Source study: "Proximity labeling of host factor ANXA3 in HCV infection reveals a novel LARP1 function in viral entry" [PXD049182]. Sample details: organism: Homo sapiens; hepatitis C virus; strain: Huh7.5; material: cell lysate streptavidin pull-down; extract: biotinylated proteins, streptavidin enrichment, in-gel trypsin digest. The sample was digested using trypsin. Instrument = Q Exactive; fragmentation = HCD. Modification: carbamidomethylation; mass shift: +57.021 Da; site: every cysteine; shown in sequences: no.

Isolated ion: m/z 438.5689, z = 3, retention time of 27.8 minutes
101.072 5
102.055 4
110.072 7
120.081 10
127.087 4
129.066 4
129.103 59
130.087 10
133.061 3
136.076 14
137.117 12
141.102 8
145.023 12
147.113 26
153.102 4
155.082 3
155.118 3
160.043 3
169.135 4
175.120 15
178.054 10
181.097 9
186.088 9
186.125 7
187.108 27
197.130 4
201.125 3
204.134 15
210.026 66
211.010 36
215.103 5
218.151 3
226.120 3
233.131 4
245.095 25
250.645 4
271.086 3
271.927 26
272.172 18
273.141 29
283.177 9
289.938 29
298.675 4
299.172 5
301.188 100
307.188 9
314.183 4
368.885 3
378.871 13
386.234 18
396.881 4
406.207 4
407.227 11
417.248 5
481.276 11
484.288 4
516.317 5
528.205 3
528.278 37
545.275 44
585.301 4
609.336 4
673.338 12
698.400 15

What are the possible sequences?
DVKGQIGAPM(ox)PGK
Probability: 0.99

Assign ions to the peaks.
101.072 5 imm Q
102.055 4 ?
110.072 7 ?
120.081 10 ?
127.087 4 ?
129.066 4 ?
129.103 59 y1-H2O
130.087 10 y1-NH3
133.061 3 ?
136.076 14 ?
137.117 12 ?
141.102 8 ?
145.023 12 ?
147.113 26 y1
153.102 4 ?
155.082 3 ?
155.118 3 ?
160.043 3 ?
169.135 4 ?
175.120 15 ?
178.054 10 ?
181.097 9 ?
186.088 9 ?
186.125 7 y2-H2O
187.108 27 a2
197.130 4 ?
201.125 3 ?
204.134 15 y2
210.026 66 ?
211.010 36 ?
215.103 5 b2
218.151 3 ?
226.120 3 internal GAP
233.131 4 ?
245.095 25 ?
250.645 4 ?
271.086 3 ?
271.927 26 ?
272.172 18 ?
273.141 29 y5²⁺
283.177 9 y3-H2O
289.938 29 ?
298.675 4 ?
299.172 5 internal GQI
301.188 100 y3
307.188 9 ?
314.183 4 internal KGQ
368.885 3 ?
378.871 13 ?
386.234 18 ?
396.881 4 ?
406.207 4 ?
407.227 11 ?
417.248 5 ?
481.276 11 y5-CH4SO
484.288 4 ?
516.317 5 ?
528.205 3 ?
528.278 37 b5
545.275 44 y5
585.301 4 ?
609.336 4 y7-CH4SO
673.338 12 y7
698.400 15 ?

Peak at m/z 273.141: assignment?
mz=273.141; ion=y5²⁺; description=the last 5 residues (PMPGK), charge 2+

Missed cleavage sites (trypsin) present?
Yes; the enzyme missed 1, after K3.